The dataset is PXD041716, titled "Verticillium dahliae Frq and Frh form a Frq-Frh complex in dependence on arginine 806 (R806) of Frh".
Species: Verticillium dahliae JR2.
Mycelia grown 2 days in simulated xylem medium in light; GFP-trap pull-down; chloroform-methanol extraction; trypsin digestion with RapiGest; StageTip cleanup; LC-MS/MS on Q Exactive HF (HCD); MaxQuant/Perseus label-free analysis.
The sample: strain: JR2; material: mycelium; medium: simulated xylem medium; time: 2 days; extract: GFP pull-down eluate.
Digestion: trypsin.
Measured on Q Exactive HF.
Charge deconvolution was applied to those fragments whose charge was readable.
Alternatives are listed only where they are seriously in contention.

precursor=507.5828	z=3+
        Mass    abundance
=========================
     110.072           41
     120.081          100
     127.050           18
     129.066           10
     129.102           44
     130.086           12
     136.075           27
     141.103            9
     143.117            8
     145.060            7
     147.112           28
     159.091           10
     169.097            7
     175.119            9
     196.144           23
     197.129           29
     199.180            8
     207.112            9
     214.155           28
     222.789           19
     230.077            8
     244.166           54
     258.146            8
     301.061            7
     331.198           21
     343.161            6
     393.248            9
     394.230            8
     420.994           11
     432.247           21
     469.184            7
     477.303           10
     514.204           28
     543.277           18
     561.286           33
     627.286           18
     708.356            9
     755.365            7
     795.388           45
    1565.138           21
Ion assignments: 147.112 = y1, 244.166 = y2, 331.198 = y3, 432.247 = y4, 561.286 = y5, 708.356 = y6, 795.388 = y7, 230.077 = b2, 514.204 = b4, 627.286 = b5, 129.102 = y1-H2O, 130.086 = y1-NH3, 543.277 = y5-H2O, 145.060 = a1, 110.072 = imm H, 120.081 = imm F
Putative IDs:
- (cam)-DGFHLVSFETSPK (0.70)
- anything else (0.30)